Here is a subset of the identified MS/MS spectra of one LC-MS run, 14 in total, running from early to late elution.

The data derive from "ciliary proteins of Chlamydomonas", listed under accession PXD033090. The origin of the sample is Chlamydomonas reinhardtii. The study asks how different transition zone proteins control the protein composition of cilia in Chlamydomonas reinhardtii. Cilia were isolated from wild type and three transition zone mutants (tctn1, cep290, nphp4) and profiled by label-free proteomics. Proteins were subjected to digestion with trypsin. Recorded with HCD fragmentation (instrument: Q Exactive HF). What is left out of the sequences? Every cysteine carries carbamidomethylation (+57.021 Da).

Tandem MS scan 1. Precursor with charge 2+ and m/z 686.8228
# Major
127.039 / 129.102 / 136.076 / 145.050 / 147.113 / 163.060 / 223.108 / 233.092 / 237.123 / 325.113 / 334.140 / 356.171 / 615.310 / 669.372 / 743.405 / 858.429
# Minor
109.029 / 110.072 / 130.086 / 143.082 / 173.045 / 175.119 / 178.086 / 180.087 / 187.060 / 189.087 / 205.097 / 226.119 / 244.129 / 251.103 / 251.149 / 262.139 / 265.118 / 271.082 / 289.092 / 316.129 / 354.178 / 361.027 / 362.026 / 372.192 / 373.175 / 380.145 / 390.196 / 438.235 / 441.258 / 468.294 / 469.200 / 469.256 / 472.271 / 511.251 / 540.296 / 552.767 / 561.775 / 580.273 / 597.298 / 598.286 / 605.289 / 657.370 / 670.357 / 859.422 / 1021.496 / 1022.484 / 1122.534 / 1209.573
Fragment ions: y1-H2O at 129.102, y1-NH3 at 130.086, immonium Y at 136.076, y1 at 147.113, internal ST at 189.087, a2 at 223.108, internal PQ at 226.119, b2-H2O at 233.092, internal TY-CO at 237.123, y2-H2O at 244.129, b2 at 251.103, y2 at 262.139, internal TY at 265.118, b3-H2O at 334.140, internal PQQ at 354.178, y3-H2O at 372.192, y3-NH3 at 373.175, internal TYD at 380.145, y3 at 390.196, internal PQQD at 469.200, y8²⁺ at 511.251, y9-H2O²⁺ at 552.767, y9²⁺ at 561.775, y5-H2O at 597.298, y5-NH3 at 598.286, y10²⁺ at 605.289, y5 at 615.310, y6 at 743.405, y7 at 858.429, y8 at 1021.496, y9 at 1122.534, y10 at 1209.573
Best hit: YSTYDKPQQDK (very high, 99%)
Modified residues: none | Formula: C60H89N15O22 | Backbone bonds with an ion: 9 of 10 | Protein's organism: Chlamydomonas reinhardtii

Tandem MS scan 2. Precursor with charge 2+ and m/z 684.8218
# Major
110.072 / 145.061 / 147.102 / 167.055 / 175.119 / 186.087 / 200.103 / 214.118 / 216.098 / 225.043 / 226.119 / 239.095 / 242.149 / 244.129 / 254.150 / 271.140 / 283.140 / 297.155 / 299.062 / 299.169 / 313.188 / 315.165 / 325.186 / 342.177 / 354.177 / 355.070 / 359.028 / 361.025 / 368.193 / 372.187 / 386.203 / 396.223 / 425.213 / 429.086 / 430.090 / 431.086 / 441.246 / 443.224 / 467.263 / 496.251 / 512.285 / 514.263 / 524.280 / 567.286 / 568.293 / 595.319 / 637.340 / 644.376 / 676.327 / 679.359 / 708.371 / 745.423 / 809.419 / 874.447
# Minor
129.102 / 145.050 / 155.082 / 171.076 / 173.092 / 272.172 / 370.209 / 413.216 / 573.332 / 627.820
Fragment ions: b2 at 145.061, y1 at 175.119, b3 at 216.098, y5-CH4SO at 573.332, y5 at 637.340, y6-CH4SO at 644.376, y6 at 708.371, y7-CH4SO at 745.423, y7 at 809.419
Best hit: SGANTETATTLM(ox)R (high, 90%)
Modified residues: oxidation on M12 | Formula: C53H93N17O23S | Backbone bonds with an ion: 6 of 12 | Protein's organism: Chlamydomonas reinhardtii

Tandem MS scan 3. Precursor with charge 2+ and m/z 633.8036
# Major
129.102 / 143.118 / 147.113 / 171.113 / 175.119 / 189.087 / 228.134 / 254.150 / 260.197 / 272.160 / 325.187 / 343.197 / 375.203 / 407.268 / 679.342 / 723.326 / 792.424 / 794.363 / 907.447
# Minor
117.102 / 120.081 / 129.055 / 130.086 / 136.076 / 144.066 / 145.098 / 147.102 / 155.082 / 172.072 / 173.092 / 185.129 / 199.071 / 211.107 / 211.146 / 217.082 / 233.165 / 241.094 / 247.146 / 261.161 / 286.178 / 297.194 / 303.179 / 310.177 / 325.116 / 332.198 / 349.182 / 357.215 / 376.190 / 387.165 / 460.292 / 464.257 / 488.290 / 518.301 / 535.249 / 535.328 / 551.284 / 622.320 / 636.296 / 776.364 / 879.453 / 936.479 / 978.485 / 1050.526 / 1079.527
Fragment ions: y1-H2O at 129.102, y1-NH3 at 130.086, immonium Y at 136.076, y1 at 147.113, a2 at 189.087, b2-H2O at 199.071, b2 at 217.082, y2 at 310.177, y4 at 464.257, y5 at 551.284, y6 at 622.320, y7 at 679.342, y8 at 792.424, y9 at 879.453, y10 at 936.479, y11 at 1050.526
Best hit: DTNGSLGASGPYK (very high, 99%)
Modified residues: none | Formula: C53H83N15O21 | Backbone bonds with an ion: 10 of 12 | Protein's organism: Chlamydomonas reinhardtii

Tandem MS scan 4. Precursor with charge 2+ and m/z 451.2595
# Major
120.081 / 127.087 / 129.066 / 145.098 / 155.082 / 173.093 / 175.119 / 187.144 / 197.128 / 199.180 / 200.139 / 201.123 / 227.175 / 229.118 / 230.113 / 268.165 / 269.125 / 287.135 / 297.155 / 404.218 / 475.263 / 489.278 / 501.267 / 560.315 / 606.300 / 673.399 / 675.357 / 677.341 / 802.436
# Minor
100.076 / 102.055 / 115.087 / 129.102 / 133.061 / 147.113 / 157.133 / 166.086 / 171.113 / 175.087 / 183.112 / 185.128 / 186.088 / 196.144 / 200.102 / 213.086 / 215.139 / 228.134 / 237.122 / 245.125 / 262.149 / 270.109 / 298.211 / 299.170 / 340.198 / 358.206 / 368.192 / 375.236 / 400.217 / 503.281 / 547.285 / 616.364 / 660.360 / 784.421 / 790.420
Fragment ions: immonium E at 102.055, y1 at 175.119, a2 at 201.123, b2 at 229.118, y2-NH3 at 245.125, y2 at 262.149, internal IAN at 299.170, y3-NH3 at 358.206, y3 at 375.236, y4 at 489.278, y5 at 560.315, y6 at 673.399, y7 at 802.436
Best hit: VEIANLSR (very high, 99%)
Modified residues: none | Formula: C38H68N12O13 | Backbone bonds with an ion: 7 of 7 | Protein's organism: Chlamydomonas reinhardtii

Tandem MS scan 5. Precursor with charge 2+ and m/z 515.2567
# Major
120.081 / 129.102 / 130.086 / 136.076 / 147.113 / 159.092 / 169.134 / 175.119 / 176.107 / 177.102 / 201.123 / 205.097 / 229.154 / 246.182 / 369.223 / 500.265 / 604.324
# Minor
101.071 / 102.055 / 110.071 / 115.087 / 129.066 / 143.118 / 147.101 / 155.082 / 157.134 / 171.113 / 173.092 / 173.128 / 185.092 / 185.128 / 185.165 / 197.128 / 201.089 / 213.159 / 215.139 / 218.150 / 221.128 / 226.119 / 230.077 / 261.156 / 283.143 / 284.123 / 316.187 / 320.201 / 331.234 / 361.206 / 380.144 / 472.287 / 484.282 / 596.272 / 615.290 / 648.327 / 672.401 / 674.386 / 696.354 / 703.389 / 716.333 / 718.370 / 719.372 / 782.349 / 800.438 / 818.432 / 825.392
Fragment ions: a1 at 102.055, a2 at 173.092, y1 at 175.119, b2 at 201.089, y3 at 369.223, y4 at 500.265, y5 at 615.290, y6 at 716.333
Best hit: EALTDMPPR (high, 90%)
Modified residues: none | Formula: C43H72N12O15S | Backbone bonds with an ion: 6 of 8 | Protein's organism: Chlamydomonas reinhardtii

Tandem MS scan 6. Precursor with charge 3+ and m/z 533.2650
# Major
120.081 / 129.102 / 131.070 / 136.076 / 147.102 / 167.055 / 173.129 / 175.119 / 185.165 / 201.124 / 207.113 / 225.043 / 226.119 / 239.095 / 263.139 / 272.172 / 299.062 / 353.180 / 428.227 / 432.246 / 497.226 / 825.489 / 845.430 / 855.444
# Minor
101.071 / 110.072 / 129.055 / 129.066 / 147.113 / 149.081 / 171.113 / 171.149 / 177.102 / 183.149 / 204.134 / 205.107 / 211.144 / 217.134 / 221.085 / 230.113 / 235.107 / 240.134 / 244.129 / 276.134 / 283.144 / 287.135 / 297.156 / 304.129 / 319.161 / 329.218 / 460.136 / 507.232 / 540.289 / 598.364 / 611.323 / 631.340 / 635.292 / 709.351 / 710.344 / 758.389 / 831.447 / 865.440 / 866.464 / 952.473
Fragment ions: a2 at 101.071, immonium F at 120.081, b2 at 129.066, immonium Y at 136.076, y1 at 175.119, internal ATA-H2O at 226.119, internal GAT at 230.113, internal ATA at 244.129, b3 at 276.134, y4 at 507.232, y6 at 635.292, y8 at 845.430
Best hit: AGFYADKPIGATACR (high, 90%)
Modified residues: only the fixed ones | Formula: C70H108N20O21S | Backbone bonds with an ion: 6 of 14 | Protein's organism: Chlamydomonas reinhardtii

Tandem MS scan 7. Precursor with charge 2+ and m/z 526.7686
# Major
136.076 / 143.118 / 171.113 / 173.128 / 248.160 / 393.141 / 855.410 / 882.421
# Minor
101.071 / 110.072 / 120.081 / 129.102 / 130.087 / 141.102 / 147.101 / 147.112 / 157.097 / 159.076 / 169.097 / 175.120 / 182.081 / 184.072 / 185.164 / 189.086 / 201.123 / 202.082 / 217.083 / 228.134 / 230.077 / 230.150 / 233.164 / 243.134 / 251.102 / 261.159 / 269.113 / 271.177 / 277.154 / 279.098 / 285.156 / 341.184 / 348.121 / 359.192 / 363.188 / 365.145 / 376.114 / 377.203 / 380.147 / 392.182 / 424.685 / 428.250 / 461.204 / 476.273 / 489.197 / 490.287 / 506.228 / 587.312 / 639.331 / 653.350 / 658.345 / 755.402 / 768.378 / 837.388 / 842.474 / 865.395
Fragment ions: y1-H2O at 129.102, y1-NH3 at 130.087, immonium Y at 136.076, a2 at 143.118, y1 at 147.112, b2 at 171.113, internal ND-CO at 202.082, internal LN at 228.134, internal ND at 230.077, y2-H2O at 230.150, internal LE at 243.134, y2 at 248.160, internal DY-CO at 251.102, internal YL at 277.154, internal DY at 279.098, b3 at 285.156, y3-H2O at 359.192, y3 at 377.203, internal DYL at 392.182, internal NDY at 393.141, y4 at 490.287, internal LNDY at 506.228, y5 at 653.350, y6 at 768.378, y7-NH3 at 865.395, y7 at 882.421
Best hit: GLNDYLETK (very high, 99%)
Modified residues: none | Formula: C46H73N11O17 | Backbone bonds with an ion: 7 of 8 | Protein's organism: Chlamydomonas reinhardtii

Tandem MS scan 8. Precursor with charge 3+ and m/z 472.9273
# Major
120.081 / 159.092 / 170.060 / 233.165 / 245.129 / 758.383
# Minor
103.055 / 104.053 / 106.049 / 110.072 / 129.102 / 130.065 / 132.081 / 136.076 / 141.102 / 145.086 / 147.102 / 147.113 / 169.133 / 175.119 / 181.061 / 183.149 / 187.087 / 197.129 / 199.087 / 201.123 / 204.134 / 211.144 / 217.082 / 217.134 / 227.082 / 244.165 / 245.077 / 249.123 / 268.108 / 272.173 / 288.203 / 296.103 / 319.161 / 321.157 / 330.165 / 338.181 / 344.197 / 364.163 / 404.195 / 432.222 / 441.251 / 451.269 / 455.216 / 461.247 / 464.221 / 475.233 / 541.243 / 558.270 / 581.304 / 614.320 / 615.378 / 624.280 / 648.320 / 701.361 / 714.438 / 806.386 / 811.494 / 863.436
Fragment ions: immonium H at 110.072, immonium F at 120.081, y1-H2O at 129.102, y1 at 147.113, a2 at 183.149, y2-NH3 at 201.123, b2 at 211.144, y3-NH3 at 330.165, internal PFV at 344.197, internal PHE at 364.163, y8²⁺ at 432.222, internal PPFV at 441.251, y5 at 581.304, y8 at 863.436
Best hit: IPPFVPANPHEAK (high, 90%)
Modified residues: none | Formula: C67H101N17O17 | Backbone bonds with an ion: 4 of 12 | Protein's organism: Chlamydomonas reinhardtii

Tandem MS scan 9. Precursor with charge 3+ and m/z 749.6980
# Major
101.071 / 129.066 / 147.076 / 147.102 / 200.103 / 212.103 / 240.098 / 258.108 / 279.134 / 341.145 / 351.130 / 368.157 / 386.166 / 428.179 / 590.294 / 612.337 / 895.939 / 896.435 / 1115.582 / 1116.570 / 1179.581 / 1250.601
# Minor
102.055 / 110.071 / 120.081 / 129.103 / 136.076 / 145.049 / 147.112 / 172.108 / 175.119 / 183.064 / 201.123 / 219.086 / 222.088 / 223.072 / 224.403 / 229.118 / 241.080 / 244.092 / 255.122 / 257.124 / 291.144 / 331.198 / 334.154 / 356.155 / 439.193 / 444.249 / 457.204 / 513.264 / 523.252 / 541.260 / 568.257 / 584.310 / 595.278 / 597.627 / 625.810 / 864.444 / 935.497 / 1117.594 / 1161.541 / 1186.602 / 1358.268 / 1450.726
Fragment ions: immonium Q at 101.071, a1 at 102.055, immonium H at 110.071, y1-H2O at 129.103, y1 at 147.112, internal QA-CO at 172.108, internal QA at 200.103, internal SL at 201.123, internal PN at 212.103, b2-H2O at 240.098, b2-NH3 at 241.080, internal NE at 244.092, internal QQ at 257.124, b2 at 258.108, y3 at 331.198, internal PNE at 341.145, b3-H2O at 368.157, b3 at 386.166, internal PNES at 428.179, b4-H2O at 439.193, b4 at 457.204, internal PNESL at 541.260, internal PM(ox)SVH at 568.257, y11²⁺ at 590.294, y6 at 612.337, y12²⁺ at 625.810, y17²⁺ at 895.939, y17²⁺+i at 896.435, y9 at 935.497, y11-CH4SO at 1115.582, y11 at 1179.581, y12 at 1250.601, y14 at 1450.726
Best hit: EQQAPNESLAPM(ox)SVHPPSPSK (very high, 99%)
Modified residues: oxidation on M12 | Formula: C95H151N27O34S | Backbone bonds with an ion: 10 of 20 | Protein's organism: Chlamydomonas reinhardtii

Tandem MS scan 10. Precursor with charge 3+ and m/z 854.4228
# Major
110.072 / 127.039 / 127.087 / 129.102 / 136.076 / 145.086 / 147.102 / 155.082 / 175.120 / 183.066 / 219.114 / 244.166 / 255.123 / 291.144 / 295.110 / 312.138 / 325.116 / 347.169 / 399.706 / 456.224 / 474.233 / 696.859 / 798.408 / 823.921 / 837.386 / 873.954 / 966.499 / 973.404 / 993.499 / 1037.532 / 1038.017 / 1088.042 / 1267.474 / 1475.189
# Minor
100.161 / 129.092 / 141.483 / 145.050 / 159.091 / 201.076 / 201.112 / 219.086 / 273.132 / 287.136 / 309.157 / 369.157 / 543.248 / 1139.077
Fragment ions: immonium H at 110.072, a2 at 127.087, b2 at 155.082, immonium W at 159.091, y1 at 175.120, b4-H2O at 369.157, y7²⁺ at 399.706, y7 at 798.408, y15²⁺ at 823.921, y9 at 966.499, y18-NH3²⁺ at 993.499, y19²⁺ at 1037.532, y20²⁺ at 1088.042
Best hit: GPMTTAQEVGWHTAKPAPPETAQR (high, 90%)
Modified residues: none | Formula: C111H173N33O35S | Backbone bonds with an ion: 7 of 23 | Protein's organism: Chlamydomonas reinhardtii

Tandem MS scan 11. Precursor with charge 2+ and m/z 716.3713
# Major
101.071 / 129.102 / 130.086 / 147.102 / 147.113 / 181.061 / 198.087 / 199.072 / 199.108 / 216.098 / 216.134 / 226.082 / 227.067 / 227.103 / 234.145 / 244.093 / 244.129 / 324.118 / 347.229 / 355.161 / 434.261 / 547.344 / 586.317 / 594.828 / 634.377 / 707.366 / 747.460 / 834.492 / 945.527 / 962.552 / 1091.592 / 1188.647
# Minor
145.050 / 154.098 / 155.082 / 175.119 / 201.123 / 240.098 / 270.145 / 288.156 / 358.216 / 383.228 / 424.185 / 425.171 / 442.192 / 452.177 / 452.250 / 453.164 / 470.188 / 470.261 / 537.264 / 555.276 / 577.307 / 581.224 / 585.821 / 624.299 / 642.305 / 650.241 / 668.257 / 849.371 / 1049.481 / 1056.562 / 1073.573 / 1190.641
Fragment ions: a1 at 101.071, y1-H2O at 129.102, y1-NH3 at 130.086, y1 at 147.113, internal PE-CO at 199.108, internal SL at 201.123, a2 at 216.098, y2-H2O at 216.134, b2-H2O at 226.082, b2-NH3 at 227.067, internal PE at 227.103, y2 at 234.145, b2 at 244.093, internal SLS-H2O at 270.145, internal SLS at 288.156, b3-NH3 at 324.118, y3 at 347.229, internal PEQ at 355.161, y4 at 434.261, a4 at 442.192, b4-H2O at 452.177, b4-NH3 at 453.164, b4 at 470.188, y5 at 547.344, internal PEQSL at 555.276, b5-NH3 at 581.224, y11-H2O²⁺ at 585.821, y11-NH3²⁺ at 586.317, y11²⁺ at 594.828, y6 at 634.377, internal PEQSLS at 642.305, b6-NH3 at 668.257, precursor-H2O²⁺ at 707.366, y7 at 747.460, y8 at 834.492, y9-NH3 at 945.527, y9 at 962.552, y10-H2O at 1073.573, y10 at 1091.592, y11 at 1188.647
Best hit: QDPEQSLSLSISK (very high, 99%)
Modified residues: none | Formula: C60H102N16O24 | Backbone bonds with an ion: 11 of 12 | Protein's organism: Chlamydomonas reinhardtii

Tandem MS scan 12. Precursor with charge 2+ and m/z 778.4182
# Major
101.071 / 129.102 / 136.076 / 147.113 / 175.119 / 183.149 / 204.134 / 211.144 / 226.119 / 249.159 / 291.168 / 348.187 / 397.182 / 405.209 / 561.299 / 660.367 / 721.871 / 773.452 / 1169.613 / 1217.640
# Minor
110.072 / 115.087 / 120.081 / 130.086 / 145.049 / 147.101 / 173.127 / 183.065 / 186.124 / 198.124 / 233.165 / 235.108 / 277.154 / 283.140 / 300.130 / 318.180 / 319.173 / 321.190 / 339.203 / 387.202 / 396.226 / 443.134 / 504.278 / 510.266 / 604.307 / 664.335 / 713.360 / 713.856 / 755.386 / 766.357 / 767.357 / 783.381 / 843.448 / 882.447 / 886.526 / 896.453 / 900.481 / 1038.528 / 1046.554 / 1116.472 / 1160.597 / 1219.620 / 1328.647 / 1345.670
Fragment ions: immonium Q at 101.071, y1-H2O at 129.102, y1-NH3 at 130.086, y1 at 147.113, a2 at 183.149, y2-H2O at 186.124, internal PQ-CO at 198.124, y2 at 204.134, b2 at 211.144, internal PQ at 226.119, internal PQG at 283.140, y3 at 291.168, internal QGN at 300.130, b3-H2O at 321.190, b3 at 339.203, y4 at 348.187, y5-H2O at 387.202, b4 at 396.226, internal PQGN at 397.182, y5 at 405.209, y6 at 504.278, b5 at 510.266, y7 at 561.299, y8 at 660.367, y15-NH3²⁺ at 713.360, y15-NH3²⁺+i at 713.856, y15²⁺ at 721.871, a7 at 755.386, b7-NH3 at 766.357, y9 at 773.452, b7 at 783.381, y13 at 1217.640
Best hit: LPQGNCLLVGVGGSGK (very high, 99%)
Modified residues: only the fixed ones | Formula: C66H114N20O21S | Backbone bonds with an ion: 14 of 15

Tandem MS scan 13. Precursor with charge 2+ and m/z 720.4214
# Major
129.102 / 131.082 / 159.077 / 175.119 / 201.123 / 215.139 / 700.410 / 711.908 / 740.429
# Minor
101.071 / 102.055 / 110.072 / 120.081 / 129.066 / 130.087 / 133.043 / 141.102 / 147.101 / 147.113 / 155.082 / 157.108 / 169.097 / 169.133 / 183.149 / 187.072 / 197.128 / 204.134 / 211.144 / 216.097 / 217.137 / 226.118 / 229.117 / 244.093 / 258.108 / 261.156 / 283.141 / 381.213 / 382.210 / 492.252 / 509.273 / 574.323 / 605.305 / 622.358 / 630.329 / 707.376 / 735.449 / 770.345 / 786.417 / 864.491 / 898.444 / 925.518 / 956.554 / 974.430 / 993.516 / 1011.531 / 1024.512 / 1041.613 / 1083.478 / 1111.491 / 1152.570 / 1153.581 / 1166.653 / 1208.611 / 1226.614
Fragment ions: immonium Q at 101.071, immonium E at 102.055, y1-H2O at 157.108, y1 at 175.119, b3-NH3 at 382.210, y6 at 700.410, precursor-NH3²⁺ at 711.908, b6 at 740.429, b8 at 925.518, y9 at 1041.613, b10 at 1166.653
Best hit: RLELLDNALQVR (high, 90%)
Modified residues: none | Formula: C62H110N20O19 | Backbone bonds with an ion: 5 of 11

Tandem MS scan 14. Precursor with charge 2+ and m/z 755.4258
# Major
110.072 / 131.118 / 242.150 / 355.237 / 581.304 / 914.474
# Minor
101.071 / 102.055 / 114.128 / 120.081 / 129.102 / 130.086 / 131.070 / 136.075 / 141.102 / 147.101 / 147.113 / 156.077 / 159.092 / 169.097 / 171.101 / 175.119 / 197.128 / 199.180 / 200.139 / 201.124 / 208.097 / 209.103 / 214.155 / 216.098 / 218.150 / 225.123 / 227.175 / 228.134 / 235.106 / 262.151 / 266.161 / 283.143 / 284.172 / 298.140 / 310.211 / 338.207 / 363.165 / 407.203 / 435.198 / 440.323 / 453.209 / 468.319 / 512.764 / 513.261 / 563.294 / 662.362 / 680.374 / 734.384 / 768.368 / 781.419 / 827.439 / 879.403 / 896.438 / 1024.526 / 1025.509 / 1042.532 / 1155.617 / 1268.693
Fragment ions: immonium Q at 101.071, immonium E at 102.055, immonium H at 110.072, immonium F at 120.081, y1-H2O at 129.102, y1-NH3 at 130.086, y1 at 147.113, internal VP at 197.128, internal LL-CO at 199.180, internal AH at 209.103, a2 at 214.155, internal QS at 216.098, b2-NH3 at 225.123, internal LL at 227.175, internal SF at 235.106, b2 at 242.150, y2-H2O at 266.161, y2 at 284.172, internal PEA at 298.140, b3-NH3 at 338.207, b3 at 355.237, internal QSF at 363.165, internal PEAH at 435.198, a4 at 440.323, b4 at 468.319, y9-H2O²⁺ at 512.764, y9-NH3²⁺ at 513.261, y5-H2O at 563.294, y5 at 581.304, y6-H2O at 662.362, y6 at 680.374, y7 at 827.439, y8 at 914.474, y9-H2O at 1024.526, y9-NH3 at 1025.509, y9 at 1042.532, y10 at 1155.617, y11 at 1268.693
Best hit: LQLLQSFVPEAHK (very high, 99%)
Modified residues: none | Formula: C70H112N18O19 | Backbone bonds with an ion: 9 of 12 | Protein's organism: Chlamydomonas reinhardtii